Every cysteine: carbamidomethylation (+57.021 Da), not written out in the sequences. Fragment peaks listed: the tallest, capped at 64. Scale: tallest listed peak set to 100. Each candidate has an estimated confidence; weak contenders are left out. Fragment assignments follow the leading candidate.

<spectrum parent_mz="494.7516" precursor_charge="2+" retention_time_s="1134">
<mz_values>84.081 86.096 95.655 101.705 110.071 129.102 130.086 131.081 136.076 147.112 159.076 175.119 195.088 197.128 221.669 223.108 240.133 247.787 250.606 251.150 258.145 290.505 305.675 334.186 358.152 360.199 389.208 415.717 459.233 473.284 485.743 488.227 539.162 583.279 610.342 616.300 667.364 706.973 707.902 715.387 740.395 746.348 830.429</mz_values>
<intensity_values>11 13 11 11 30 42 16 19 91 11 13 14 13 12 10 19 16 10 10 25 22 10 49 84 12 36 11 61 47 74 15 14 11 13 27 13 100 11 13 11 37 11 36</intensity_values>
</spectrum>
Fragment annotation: y1 = 175.119, y3 = 360.199, y4 = 473.284, y5 = 610.342, y5++ = 305.675, y6 = 667.364, y6++ = 334.186, y7 = 830.429, y7++ = 415.717, y8++ = 459.233, b2 = 159.076, a2 = 131.081, prec-H2O++ = 485.743, GH internal = 195.088, HI internal = 251.150, YGH internal = 358.152, imm(L/I) = 86.096, imm(H) = 110.071, imm(Y) = 136.076
Suggested sequence: ASYGHINAR [0.99]
Elemental formula: C42H65N15O13
Mass error: +0.0 ppm
Matched intensity: 68%
Cleavages seen: 7 of 8
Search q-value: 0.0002
Order taken from the database: N7-A8

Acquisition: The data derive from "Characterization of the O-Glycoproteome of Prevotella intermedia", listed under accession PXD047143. This sample is of Prevotella intermedia ATCC 25611 = DSM 20706 origin. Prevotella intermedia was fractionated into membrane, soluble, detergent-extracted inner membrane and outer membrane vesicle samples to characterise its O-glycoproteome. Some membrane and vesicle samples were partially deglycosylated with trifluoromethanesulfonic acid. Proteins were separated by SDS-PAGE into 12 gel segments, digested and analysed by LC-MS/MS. Recorded for this sample: strain: ATCC 25611. The protease here was trypsin. Which instrument? Orbitrap Fusion Lumos.